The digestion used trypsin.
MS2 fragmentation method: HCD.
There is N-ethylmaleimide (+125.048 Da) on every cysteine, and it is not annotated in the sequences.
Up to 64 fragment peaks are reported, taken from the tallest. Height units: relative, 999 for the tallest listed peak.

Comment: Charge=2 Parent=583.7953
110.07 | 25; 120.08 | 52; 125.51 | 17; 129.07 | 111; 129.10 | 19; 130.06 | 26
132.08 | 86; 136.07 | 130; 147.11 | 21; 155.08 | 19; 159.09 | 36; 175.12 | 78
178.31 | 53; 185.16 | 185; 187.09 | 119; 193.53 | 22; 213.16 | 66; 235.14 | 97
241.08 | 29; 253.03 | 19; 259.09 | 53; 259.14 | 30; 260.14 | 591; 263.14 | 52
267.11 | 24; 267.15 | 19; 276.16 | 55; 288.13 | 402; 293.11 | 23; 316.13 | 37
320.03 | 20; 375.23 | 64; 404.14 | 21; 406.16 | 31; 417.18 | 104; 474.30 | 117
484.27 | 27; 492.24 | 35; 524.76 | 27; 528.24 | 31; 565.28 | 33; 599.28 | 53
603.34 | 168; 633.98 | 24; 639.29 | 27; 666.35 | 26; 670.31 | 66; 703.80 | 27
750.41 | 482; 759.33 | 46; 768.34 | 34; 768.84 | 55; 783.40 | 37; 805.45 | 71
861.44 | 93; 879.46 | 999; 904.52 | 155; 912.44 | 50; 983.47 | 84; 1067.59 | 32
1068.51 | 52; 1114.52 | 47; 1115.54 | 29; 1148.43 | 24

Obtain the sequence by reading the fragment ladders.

A neutral mass of 1165.576 Da follows from the precursor at m/z 583.7953 with charge 2+.

The y ladder begins at 19.018 (water plus a proton) and is read from the C-terminus:
y1 175.12: +156.10 = R
y2 276.16: +101.04 = T
y3 375.23: +99.07 = V
y4 474.30: +99.07 = V
y5 603.34: +129.04 = E
y6 750.41: +147.07 = F
y7 879.46: +129.05 = E
MH+ - last y ion: 287.12 = possibly M + R, or T + W (order not shown)

The b series goes from the N-terminus, and its starting value is a proton (1.007):
b2 288.13: +287.12 = possibly M + R, or T + W (order not shown)
b3 417.18: +129.05 = E

Partial sequence: [287.12]EFEVVTR.

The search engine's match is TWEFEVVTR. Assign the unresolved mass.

The gap of 287.12 is TW, calculated 287.127.
The whole peptide comes to 1165.577 Da, against 1165.576 measured.

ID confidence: 99%
Fragment ions: y7 = 879.46 | a2 = 260.14 | y6 = 750.41 | b2 = 288.13 | y5 = 603.34 | y4 = 474.30 | b3 = 417.18 | y7-H2O = 861.44 | y1 = 175.12 | y3 = 375.23 | y2 = 276.16 | F immonium = 120.08 | internal WE = 316.13 | W immonium = 159.09 | internal EFE = 406.16 | y2-NH3 = 259.14 | y8-NH3++ = 524.76
Further peaks fit a co-eluting peptide: VLEEYMAELAAHDEK [z=3] - y1 = 147.11 | b2 = 213.16 | y4 = 528.24 | y5 = 599.28 | y6 = 670.31 | y7 = 783.40 | y8 = 912.44 | y9 = 983.47 | y10 = 1114.52